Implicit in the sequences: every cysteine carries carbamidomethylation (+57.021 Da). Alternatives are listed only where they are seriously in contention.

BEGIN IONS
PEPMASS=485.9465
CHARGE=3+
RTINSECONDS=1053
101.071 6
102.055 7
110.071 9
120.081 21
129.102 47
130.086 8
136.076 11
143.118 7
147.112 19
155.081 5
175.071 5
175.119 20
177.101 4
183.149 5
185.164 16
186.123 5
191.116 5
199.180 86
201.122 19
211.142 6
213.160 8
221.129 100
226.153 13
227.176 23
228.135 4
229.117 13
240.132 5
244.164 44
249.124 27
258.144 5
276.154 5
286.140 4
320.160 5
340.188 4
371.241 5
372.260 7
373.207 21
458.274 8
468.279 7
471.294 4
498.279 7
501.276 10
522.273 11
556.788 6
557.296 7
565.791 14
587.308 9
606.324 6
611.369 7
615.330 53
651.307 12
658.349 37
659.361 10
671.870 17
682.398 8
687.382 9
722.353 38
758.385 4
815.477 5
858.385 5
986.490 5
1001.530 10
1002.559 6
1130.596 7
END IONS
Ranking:
  IIVEGEKWEKPK (prob. 0.99)
Modifications: none | Precursor error: +3.0 ppm | Backbone bonds with an ion: 9 of 11
Fragment annotation:
y1: 147.112
y2: 244.164
y3: 372.260
y5: 687.382
y6: 815.477
y8: 1001.530
y8++: 501.276
y9: 1130.596
y9++: 565.791
y10++: 615.330
y11++: 671.870
b2: 227.176
y1-H2O: 129.102
y1-NH3: 130.086
y2-H2O: 226.153
y9-H2O++: 556.788
y10-H2O++: 606.324
a2: 199.180
internal VEG: 286.140
E immonium: 102.055

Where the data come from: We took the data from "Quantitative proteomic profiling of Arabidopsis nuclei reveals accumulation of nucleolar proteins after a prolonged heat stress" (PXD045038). Derived from Arabidopsis thaliana. Experimental condition: strain: Col-0; material: seedling nuclei; time: 15-day-old seedlings; medium: MS medium with 1% sucrose; extract: nuclear protein extract. The proteins were cleaved with trypsin. Spectrometer: Q Exactive Plus.